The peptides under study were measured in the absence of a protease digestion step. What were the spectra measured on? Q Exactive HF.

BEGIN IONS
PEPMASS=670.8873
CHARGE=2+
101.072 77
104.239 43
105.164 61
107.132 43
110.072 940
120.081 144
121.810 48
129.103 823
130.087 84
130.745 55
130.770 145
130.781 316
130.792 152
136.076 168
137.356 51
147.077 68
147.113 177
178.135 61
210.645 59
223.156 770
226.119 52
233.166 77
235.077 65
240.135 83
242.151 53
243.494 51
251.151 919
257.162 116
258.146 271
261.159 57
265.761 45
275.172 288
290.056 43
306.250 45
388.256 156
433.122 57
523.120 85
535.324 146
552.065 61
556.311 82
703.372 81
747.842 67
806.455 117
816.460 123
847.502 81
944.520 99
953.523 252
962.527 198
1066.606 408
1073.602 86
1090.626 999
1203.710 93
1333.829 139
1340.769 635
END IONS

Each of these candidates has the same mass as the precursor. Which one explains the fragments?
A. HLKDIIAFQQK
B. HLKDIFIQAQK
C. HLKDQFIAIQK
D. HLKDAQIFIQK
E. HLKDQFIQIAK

D.

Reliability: strong, 85%
Lower-ranked matches: HLKDAQLFIQK, very weak, 10%
Fragment assignments under the best match: y(1) at 147.113 | y(2) at 275.172 | y(3) at 388.256 | y(4) at 535.324 | y(7) at 847.502 | y(8) at 962.527 | y(9) at 1090.626 | y(10) at 1203.710 | b(2) at 251.151 | b(7) at 806.455 | b(8) at 953.523 | b(9) at 1066.606 | y(1)-H2O at 129.103 | y(1)-NH3 at 130.087 | y(2)-H2O at 257.162 | y(2)-NH3 at 258.146 | y(8)-H2O at 944.520 | y(9)-NH3 at 1073.602 | a(2) at 223.156 | precursor at 1340.769 | int. IF-CO at 233.166 | int. QI at 242.151 | int. IF at 261.159 | imm(Q) at 101.072 | imm(H) at 110.072 | imm(F) at 120.081